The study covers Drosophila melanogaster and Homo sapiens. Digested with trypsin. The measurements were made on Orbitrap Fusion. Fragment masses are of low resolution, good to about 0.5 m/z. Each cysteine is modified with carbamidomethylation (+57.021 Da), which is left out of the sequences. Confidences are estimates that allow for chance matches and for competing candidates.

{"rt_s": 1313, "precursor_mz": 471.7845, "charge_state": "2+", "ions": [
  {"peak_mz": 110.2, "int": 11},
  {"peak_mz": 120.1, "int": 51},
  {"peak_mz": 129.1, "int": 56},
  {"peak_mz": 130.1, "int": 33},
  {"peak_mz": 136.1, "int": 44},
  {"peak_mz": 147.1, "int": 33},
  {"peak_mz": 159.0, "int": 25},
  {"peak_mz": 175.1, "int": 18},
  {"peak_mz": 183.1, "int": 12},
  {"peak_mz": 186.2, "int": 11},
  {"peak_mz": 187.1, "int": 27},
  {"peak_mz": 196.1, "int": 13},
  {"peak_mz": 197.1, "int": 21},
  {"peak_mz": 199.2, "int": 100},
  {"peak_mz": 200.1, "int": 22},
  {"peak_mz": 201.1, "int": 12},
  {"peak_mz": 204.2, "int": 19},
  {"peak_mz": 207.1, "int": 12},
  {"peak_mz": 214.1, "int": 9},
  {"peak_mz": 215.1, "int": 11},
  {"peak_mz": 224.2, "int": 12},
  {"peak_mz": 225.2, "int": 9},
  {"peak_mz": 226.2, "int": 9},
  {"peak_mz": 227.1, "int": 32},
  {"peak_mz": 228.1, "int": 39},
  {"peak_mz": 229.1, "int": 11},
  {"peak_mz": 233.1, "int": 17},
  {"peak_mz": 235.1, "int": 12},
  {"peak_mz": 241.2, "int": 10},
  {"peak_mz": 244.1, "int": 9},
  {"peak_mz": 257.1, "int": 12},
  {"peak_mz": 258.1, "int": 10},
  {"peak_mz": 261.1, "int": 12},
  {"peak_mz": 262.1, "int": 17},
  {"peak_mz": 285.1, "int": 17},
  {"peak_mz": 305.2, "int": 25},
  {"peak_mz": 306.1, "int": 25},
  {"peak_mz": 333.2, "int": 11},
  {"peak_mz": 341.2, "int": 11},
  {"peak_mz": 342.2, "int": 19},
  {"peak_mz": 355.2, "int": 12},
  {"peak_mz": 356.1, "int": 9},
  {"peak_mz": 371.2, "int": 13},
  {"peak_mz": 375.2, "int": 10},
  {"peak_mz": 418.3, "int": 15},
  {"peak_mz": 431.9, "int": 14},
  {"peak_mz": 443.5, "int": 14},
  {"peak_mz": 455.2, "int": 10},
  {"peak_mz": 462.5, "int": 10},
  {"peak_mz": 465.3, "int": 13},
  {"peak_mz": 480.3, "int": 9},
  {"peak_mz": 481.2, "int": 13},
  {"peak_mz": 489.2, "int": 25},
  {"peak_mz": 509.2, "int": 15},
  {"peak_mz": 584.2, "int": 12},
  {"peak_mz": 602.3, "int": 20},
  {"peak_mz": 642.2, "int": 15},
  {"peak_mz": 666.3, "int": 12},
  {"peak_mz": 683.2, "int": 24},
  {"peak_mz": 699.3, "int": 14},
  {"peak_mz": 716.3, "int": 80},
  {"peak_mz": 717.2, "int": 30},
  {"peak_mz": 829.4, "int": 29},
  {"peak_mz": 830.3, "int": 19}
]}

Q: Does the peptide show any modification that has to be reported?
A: Modifications to report: none.

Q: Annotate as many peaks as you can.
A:
ion	m/z
y1	147.1
y2	262.1
y3	375.2
y4	489.2
y5	602.3
y6	716.3
y7	829.4
b2	227.1
b3	341.2
y2-H2O	244.1
y6-NH3	699.3
a2	199.2
y6 M+1	717.2
y7 M+1	830.3

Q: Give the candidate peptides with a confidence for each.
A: LLNLNLDK (99%)

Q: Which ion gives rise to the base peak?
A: mz=199.2; ion=a2; description=the first 2 residues (LL), charge 1+, minus CO

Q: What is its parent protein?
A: Uncharacterized protein, isoform A (Dmel\CG5877, Q9VXW9, Drosophila melanogaster), residues 196 to 203.